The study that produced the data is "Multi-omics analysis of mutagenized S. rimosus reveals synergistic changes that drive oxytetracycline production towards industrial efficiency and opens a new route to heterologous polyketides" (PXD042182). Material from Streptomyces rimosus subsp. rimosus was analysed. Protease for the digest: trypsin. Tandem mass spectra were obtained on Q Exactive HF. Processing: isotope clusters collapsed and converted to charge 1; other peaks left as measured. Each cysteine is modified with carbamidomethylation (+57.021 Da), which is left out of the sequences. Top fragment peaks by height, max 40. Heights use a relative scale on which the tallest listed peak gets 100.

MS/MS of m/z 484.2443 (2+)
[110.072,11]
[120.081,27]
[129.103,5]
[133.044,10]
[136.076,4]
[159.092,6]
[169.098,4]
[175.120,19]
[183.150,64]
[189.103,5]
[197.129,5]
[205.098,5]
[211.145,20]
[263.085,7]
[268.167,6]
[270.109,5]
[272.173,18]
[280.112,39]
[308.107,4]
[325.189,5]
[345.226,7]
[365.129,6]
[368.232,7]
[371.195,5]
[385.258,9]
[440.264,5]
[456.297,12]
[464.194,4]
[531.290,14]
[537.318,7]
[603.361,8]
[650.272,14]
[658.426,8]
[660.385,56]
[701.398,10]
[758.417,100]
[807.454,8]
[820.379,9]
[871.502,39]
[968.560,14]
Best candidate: CFGFAPLR
Match confidence: almost certain, 99%
PTMs: only the fixed ones; Error: -0.5 ppm; Source protein: Succinyl-diaminopimelate desuccinylase (dapE4, A0ABY3ZEZ4); Protein positions: 397-404; Taxon: Streptomyces rimosus; Neutral mass: 966.474 Da; Residues the ladder does not order: P6-L7
What each peak is: 120.081 [F immonium], 133.044 [a1], 175.120 [y1], 280.112 [a2], 308.107 [b2], 365.129 [b3], 368.232 [y3-NH3], 385.258 [y3], 456.297 [y4], 603.361 [y5], 660.385 [y6], 807.454 [y7]